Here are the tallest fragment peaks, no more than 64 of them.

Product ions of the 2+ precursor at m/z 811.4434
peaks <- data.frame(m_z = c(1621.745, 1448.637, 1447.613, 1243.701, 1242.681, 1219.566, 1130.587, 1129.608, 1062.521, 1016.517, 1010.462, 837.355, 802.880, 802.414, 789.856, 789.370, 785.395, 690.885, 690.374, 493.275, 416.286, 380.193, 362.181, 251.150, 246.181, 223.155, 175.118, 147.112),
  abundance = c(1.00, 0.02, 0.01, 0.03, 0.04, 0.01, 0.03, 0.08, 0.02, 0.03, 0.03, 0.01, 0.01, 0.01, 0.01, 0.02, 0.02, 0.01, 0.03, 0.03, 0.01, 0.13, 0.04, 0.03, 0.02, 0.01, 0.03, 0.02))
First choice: ELHILDSDSPVAVVK
Probability correct: 99%
Modifications: none
Monoisotopic mass: 1620.8723 Da
Intensity explained: 27%
Bond coverage: 8 of 14
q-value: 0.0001
From protein: Large ribosomal subunit protein uL30m (LOC113494488, A0A7E5VK32)
Annotated peaks: 147.112 = y_1, 246.181 = y_2, 362.181 = b_3-H2O, 380.193 = b_3, 416.286 = y_4, 493.275 = b_4, 690.374 = y_13(2+), 1010.462 = b_9, 1016.517 = y_10, 1129.608 = y_11, 1242.681 = y_12

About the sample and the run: Species listed for the study: Spodoptera frugiperda and Trichoplusia ni. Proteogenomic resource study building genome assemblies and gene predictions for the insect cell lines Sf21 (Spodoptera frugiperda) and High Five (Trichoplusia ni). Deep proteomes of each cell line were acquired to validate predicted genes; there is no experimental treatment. Conditions of this sample: strain: High Five; material: cells; extract: tryptic peptides, high pH reversed-phase prefractionated; method: MaxQuant Andromeda peak list, HCD FTMS. Protein cleavage by trypsin. The software merged each recognised isotope cluster into one peak at charge 1.